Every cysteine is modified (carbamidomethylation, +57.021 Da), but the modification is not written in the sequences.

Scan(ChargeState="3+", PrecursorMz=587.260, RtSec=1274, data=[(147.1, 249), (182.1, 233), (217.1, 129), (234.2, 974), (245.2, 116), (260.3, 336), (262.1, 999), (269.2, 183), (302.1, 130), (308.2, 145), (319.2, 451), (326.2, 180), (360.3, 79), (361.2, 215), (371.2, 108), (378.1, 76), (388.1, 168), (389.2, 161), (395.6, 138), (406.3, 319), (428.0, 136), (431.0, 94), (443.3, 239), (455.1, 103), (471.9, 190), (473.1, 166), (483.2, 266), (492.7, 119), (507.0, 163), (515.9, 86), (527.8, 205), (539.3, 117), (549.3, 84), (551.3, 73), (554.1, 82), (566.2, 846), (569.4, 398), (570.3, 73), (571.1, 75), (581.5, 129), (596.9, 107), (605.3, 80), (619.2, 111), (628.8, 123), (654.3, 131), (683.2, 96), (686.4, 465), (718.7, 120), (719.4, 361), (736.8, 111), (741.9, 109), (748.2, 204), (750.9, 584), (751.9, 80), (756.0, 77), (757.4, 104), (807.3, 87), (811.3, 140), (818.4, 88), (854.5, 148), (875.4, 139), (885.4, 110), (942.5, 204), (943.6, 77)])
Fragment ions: 147.1 y1 | 260.3 y2 | 360.3 b5^2 | 443.3 y7^2 | 471.9 y8^2 | 507.0 b8^2 | 571.1 b9^2 | 581.5 parent-H2O^3 | 605.3 b4 | 619.2 y5 | 628.8 b10^2 | 686.4 b11^2 | 719.4 b5 | 748.2 y6 | 750.9 b12^2 | 807.3 b13^2 | 818.4 b6 | 875.4 b7 | 885.4 y7 | 942.5 y8 | 943.6 y8 iso1
Peptide candidates:
* DRWM(+15.99)NVGHEDDELK (99%)
Mods: oxidation on M4
Share of listed intensity explained: 32%
Backbone bonds with an ion: 10 of 13
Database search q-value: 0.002
Measured neutral mass: 1758.758 Da
Stretches of unproven order: D1-M4

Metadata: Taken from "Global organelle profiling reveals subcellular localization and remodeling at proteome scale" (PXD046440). Organisms in this study: Homo sapiens and Human coronavirus OC43. The study maps the subcellular location of human proteins by immuno-capture of organelles and subcellular structures from HEK293 cells carrying CRISPR-introduced endogenous tags, followed by mass spectrometry. It also profiles how protein localization changes after infection with coronavirus OC43. A centrifugation-based nuclear/organelle/cytosol fractionation complements the immunoprecipitations. Conditions of this sample: strain: HEK293; material: cells. Proteins were digested with trypsin. MS instrument: Orbitrap Fusion Lumos | fragmentation: HCD. Expect fragment mass errors of up to 0.5 m/z.